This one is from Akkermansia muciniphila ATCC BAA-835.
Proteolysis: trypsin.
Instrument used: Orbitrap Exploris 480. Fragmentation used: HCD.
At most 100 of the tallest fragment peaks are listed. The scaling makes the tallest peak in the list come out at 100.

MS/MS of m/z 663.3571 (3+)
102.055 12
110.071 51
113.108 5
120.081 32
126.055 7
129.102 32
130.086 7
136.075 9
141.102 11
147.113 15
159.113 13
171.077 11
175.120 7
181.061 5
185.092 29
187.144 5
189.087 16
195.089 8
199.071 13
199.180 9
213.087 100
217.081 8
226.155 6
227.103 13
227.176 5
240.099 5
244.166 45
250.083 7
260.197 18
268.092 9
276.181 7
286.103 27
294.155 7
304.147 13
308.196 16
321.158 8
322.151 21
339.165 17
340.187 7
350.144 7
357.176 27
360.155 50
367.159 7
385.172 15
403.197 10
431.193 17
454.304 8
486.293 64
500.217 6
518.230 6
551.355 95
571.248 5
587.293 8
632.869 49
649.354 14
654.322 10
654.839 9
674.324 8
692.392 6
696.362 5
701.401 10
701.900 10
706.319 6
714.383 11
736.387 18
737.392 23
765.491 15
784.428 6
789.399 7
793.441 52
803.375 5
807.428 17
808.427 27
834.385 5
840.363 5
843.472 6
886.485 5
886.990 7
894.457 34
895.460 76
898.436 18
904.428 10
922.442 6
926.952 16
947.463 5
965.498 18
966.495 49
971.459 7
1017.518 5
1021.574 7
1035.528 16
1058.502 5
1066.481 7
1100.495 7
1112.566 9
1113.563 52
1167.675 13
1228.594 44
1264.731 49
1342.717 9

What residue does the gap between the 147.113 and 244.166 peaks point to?
They sit 97.053 apart, and that matches proline (P) (residue mass 97.053).

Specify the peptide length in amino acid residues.
It contains 19 residues.

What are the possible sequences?
1. ESSVPSHPPASFTLPPLPK (prob. 99%)

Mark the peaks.
y1 147.113
y2 244.166
y4 454.304
y5 551.355
y5 2+ 276.181
y7 765.491
y11 1167.675
y12 1264.731
y12 2+ 632.869
y13 2+ 701.401
y15 2+ 793.441
y17 2+ 886.485
b2 217.081
y1-H2O 129.102
y1-NH3 130.086
y2-H2O 226.155
y13-H2O 2+ 692.392
y15-H2O 2+ 784.428
b2-H2O 199.071
b3-H2O 286.103
b4-H2O 385.172
b7-H2O 706.319
b8-H2O 803.375
b10-H2O 971.459
a1 102.055
a2 189.087
internal-LPP 308.196
internal-PSH 322.151
internal-PASF 403.197
internal-PSHPPA 587.293
immonium H 110.071
immonium F 120.081
y13 2+ M+1 701.900
y17 2+ M+1 886.990

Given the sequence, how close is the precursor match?
Theoretical m/z 663.3544; mass error +4.0 ppm.

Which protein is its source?
Peptidase U32 (Amuc_0917, B2UQL4), residues 528 to 546.

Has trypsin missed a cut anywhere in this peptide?
Zero.

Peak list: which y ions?
y1, y2, y4, y5, y7, y11, y12, y13, y15 and y17.